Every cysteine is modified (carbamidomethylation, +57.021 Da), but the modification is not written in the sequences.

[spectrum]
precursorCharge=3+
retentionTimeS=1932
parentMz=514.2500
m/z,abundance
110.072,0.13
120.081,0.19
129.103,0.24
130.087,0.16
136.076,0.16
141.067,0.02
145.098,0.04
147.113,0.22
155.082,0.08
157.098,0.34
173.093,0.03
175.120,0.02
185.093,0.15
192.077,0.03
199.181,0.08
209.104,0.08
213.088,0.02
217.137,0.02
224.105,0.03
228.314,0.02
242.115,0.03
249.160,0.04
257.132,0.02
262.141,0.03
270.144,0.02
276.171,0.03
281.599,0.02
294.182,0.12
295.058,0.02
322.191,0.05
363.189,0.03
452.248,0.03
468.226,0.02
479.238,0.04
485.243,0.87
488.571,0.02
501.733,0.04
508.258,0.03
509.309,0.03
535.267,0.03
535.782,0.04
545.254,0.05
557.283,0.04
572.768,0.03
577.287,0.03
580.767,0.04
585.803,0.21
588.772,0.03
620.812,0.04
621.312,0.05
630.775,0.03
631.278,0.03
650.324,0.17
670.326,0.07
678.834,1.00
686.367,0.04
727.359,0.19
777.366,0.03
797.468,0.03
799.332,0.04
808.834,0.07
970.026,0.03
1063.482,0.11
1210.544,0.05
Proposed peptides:
* SPGETFRGEQSAFK (confidence 90%)
PTMs: none; Calculated monoisotopic mass: 1539.7318 Da; Precursor error: -2.3 ppm; Intensity explained: 71%; Backbone bonds with an ion: 8 of 13; Protein: Trafficking protein particle complex subunit 14 (TRAPPC14, Q8WVR3); Position in protein: 197-210; Taxon: Homo sapiens; Residues whose order the peaks leave open: T5-Q10
Ions assigned:
F immonium 120.08
y1-18 129.10
y1-17 130.09
y1 147.11
internal-PG 155.08
a2 157.10
b2 185.09
b3-18 224.11
b3 242.12
y2-18 276.17
y2 294.18
y4 452.25
y13(3+) 485.24
b10(2+) 545.25
y10-17(2+) 577.29
y10(2+) 585.80
b11(2+) 588.77
y11(2+) 650.32
y12-17(2+) 670.33
y12(2+) 678.83
y13(2+) 727.36

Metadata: The sample under study is from Homo sapiens. The proteins were cleaved with trypsin. Fragmentation by HCD.